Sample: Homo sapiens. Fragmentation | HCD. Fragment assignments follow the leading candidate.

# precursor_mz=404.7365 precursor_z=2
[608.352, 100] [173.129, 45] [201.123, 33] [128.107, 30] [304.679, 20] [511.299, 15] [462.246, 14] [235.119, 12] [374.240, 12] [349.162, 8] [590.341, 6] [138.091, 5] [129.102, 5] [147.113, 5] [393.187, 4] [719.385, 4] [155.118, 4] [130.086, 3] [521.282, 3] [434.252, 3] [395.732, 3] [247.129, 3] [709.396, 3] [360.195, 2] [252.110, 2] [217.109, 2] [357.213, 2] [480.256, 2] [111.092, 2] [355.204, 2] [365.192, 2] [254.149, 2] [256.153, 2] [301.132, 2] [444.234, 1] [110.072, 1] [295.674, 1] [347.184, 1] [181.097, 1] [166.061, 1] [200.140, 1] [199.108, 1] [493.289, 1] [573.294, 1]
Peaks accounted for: 110.072 -> H immonium; 129.102 -> y1-H2O; 130.086 -> y1-NH3; 147.113 -> y1; 173.129 -> a2; 181.097 -> int TP-H2O; 199.108 -> int TP; 201.123 -> b2; 235.119 -> int PH; 252.110 -> int HN; 256.153 -> y4^2+; 304.679 -> y5^2+; 349.162 -> int PHN; 355.204 -> y6^2+; 357.213 -> y3-NH3; 365.192 -> int HNI; 374.240 -> y3; 395.732 -> prec-H2O^2+; 462.246 -> int PHNI; 493.289 -> y4-H2O; 511.299 -> y4; 608.352 -> y5; 709.396 -> y6
Candidate: VTPHNIK, probability 99%
Modified residues: none
Calculated monoisotopic mass: 807.4603 Da
Bonds covered: 5 of 6
Source protein: N-alpha-acetyltransferase 50 (NAA50, Q9GZZ1)
Protein positions: 11-17
Taxon: Homo sapiens
Precursor neutral mass: 807.458 Da
Order not shown by the fragments: N5-I6